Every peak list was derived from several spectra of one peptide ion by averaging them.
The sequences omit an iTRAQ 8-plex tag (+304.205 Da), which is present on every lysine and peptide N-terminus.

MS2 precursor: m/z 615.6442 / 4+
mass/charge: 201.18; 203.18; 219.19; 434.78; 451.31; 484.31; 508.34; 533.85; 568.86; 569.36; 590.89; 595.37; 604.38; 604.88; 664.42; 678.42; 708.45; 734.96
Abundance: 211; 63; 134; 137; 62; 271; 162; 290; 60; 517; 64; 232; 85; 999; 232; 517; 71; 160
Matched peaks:
434.78,b(2)(2+)
451.31,y(1)
484.31,b(3)(2+)
508.34,y(2)
533.85,b(4)(2+)
569.36,b(5)(2+)
595.37,y(3)
604.88,b(6)(2+)
678.42,b(7)(2+)
708.45,y(4)
734.96,b(8)(2+)
Candidate peptides:
1) MKVVAAFLLAVLSGK: 99%
Mods: only the fixed ones | Share of listed intensity explained: 80% | Cleavages seen: 11 of 14 | From protein: Large ribosomal subunit protein P2z (RPP2A, P51407) | Protein positions: 1-15 | Stretches of unproven order: M1-K2, L9-V11

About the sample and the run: The sample derives from Arabidopsis thaliana. Precursor fragmentation: HCD.